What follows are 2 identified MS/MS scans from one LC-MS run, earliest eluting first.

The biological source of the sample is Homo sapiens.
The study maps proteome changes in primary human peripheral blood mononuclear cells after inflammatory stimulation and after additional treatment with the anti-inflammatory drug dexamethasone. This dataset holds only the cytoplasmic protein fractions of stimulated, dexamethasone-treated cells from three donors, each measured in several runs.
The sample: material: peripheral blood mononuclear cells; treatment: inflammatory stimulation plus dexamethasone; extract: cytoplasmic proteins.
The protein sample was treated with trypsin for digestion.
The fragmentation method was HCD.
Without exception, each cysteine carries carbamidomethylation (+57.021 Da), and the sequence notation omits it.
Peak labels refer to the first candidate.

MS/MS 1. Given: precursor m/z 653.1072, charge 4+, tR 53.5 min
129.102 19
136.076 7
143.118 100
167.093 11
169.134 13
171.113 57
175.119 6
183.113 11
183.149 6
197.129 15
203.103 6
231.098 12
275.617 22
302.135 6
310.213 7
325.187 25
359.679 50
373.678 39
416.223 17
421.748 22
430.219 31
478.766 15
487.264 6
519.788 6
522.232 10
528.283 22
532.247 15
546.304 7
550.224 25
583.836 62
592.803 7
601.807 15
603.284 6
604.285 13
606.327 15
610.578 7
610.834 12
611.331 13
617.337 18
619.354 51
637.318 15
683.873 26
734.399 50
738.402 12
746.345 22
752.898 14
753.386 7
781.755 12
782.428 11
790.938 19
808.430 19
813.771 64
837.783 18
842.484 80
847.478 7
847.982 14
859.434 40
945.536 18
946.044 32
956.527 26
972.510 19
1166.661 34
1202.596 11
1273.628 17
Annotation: 546.304 [y4]; 617.337 [y5 +A]; 842.484 [y7 +PK]; 421.748 [y7++]; 956.527 [y8 +N]; 478.766 [y8++]; 1166.661 [y10 +PL]; 583.836 [y10++]; 619.354 [y11++ +A]; 683.873 [y12++ +E]; 734.399 [y13++ +T]; 790.938 [y14++ +L]; 847.478 [y15++ +L]; 129.102 [y1-H2O]; 528.283 [y4-H2O]; 610.834 [y11-NH3++]; 782.428 [y14-NH3++]; 302.135 [internal-TEA]; 325.187 [internal-PLN]; 611.331 [y11-NH3++ iso1]; 847.982 [y15++ iso1]
Candidates:
- (carb)-VAPEEHPILLTEAPLNPKANREK 90%

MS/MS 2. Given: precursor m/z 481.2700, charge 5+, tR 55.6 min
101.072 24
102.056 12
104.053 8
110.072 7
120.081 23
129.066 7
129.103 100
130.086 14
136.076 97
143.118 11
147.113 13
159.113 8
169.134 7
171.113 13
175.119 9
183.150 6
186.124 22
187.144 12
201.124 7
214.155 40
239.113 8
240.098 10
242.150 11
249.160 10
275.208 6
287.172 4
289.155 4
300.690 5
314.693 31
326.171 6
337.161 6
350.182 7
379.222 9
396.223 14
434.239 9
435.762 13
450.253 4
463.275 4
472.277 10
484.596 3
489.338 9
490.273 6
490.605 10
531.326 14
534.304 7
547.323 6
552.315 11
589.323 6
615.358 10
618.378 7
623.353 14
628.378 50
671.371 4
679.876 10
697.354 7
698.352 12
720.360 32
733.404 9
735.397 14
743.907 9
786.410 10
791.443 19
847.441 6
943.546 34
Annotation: 147.113 [y1 +K]; 275.208 [y2 +K]; 489.338 [y4 +TL]; 618.378 [y5 +E]; 733.404 [y6 +D]; 943.546 [y8 +PL]; 472.277 [y8++]; 615.358 [y11++ +TGK]; 679.876 [y12++ +E]; 743.907 [y13++ +Q]; 129.103 [y1-H2O]; 130.086 [y1-NH3]; 300.690 [y5-H2O++]; 463.275 [y8-H2O++]; 671.371 [y12-NH3++]; 735.397 [y13-NH3++]; 791.443 [y14-H2O++]; 239.113 [b2-H2O]; 240.098 [b2-NH3]; 552.315 [b5-NH3]; 623.353 [b6-NH3]; 786.410 [b7-NH3]; 450.253 [b8-NH3++]; 101.072 [a1]; 287.172 [internal-TGK]; 326.171 [internal-PLD]; 434.239 [internal-KAAY]; 102.056 [E immonium]; 136.076 [Y immonium]
Candidates:
- QQIKAAYLQETGKPLDETLKK 90%
Protein match: Annexin A1 (ANXA1, P04083)